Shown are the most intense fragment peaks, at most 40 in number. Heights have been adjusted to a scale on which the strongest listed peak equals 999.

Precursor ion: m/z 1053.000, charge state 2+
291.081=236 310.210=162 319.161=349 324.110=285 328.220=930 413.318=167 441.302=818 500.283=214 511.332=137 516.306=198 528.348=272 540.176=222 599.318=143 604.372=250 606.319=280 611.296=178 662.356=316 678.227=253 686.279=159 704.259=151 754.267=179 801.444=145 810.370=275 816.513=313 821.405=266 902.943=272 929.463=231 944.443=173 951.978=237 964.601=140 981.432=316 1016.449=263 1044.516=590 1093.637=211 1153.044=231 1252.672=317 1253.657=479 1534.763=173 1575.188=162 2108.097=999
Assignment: SDVYC[Carbamidomethyl]EVC[Carbamidomethyl]EFLVKEVTK [0.90]
Modified residues: carbamidomethylation on C5 and carbamidomethylation on C8; Calculated mass: 2103.9857 Da; Bond coverage: 3 of 16; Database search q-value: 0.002; Source protein: Prosaposin (PSAP, P07602); Position in protein: 311-327; Taxon: Homo sapiens; Neutral mass: 2103.985 Da
Fragment matches: 604.372 (y5); 951.978 (y15^2+); 1252.672 (y10)

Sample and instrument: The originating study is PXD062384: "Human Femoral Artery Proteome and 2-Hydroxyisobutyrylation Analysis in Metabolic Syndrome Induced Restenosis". Sample: Homo sapiens. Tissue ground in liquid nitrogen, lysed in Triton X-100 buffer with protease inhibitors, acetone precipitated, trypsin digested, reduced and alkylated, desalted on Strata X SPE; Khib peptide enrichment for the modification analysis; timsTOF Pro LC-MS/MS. Proteins were digested with trypsin. What were the spectra measured on? timsTOF Pro. Processing: isotope clusters collapsed and converted to charge 1; other peaks left as measured.